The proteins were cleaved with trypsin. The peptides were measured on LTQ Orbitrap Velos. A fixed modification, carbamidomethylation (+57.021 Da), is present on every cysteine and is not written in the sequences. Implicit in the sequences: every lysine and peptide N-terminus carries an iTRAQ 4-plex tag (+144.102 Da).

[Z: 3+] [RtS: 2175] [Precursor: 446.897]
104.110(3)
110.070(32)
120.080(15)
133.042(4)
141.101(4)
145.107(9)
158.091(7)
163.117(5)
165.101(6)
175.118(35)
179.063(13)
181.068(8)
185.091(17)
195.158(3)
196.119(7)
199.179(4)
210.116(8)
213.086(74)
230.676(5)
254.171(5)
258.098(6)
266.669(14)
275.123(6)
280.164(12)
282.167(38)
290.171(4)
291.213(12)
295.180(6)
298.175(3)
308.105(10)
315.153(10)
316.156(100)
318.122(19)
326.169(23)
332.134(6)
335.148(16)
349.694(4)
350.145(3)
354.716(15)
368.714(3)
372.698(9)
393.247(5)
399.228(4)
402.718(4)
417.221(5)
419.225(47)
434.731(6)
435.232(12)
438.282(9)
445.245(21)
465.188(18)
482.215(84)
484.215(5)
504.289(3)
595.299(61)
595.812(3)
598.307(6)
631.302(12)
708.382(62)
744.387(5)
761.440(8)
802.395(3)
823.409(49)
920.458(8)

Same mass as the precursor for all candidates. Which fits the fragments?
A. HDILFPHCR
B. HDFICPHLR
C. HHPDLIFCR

Pick C, HHPDLIFCR.

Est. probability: 99%
Fragment annotation: {"y1": 175.118, "y2": 335.148, "y3": 482.215, "y4": 595.299, "y5": 708.382, "y6": 823.409, "y7": 920.458, "b1": 282.167, "b2": 419.225, "b2++": 210.116, "b4": 631.302, "b4++": 316.156, "b5": 744.387, "b5++": 372.698, "y1-NH3": 158.091, "y2-NH3": 318.122, "y3-NH3": 465.188, "a1": 254.171, "int PD-CO": 185.091, "int PD": 213.086, "int FC": 308.105, "int PDL": 326.169, "int HPD": 350.145, "immonium H": 110.070, "immonium F": 120.080, "immonium C(cam)": 133.042, "cleaved tag": 145.107}